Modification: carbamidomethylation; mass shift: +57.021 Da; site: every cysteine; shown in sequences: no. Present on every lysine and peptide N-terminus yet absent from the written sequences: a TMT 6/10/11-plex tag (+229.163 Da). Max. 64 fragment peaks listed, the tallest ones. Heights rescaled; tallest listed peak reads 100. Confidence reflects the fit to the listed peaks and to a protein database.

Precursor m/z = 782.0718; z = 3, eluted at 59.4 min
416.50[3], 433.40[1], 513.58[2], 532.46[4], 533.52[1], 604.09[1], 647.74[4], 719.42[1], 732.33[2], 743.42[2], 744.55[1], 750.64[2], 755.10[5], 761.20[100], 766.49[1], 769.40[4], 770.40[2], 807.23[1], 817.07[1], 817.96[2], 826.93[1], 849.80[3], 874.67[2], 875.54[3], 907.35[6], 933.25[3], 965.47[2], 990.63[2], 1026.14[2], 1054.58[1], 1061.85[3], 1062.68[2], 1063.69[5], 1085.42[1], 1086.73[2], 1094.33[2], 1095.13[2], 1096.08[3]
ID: ADM(ox)EDLMSSKDDVGK [secure]
Elemental formula: C89[13C]12H169N20[15N]3O35S2 | Monoisotopic mass: 2343.1906 Da | Explained intensity: 9% | Taxon: Homo sapiens | Observed mass: 2343.194 Da | Stretches of unproven order: A1-D2, M3-D11, V13-K15
Identified fragments: b12++ 907.35 | y3 532.46 | b11++ 849.80 | y13++ 965.47 | y3 M+1 533.52

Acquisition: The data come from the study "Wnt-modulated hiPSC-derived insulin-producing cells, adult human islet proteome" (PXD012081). The sample under study is from Homo sapiens. Sample conditions: run type: fraction series; material: hiPSC-derived pancreatic endocrine cells and adult pancreatic islets (mixed in TMT pool); extract: basic pH reversed-phase peptide fraction. The enzyme used for digestion was trypsin. MS/MS on Orbitrap Fusion, fragmentation by CID. Low-resolution MS/MS; allow 0.5 m/z on fragment masses.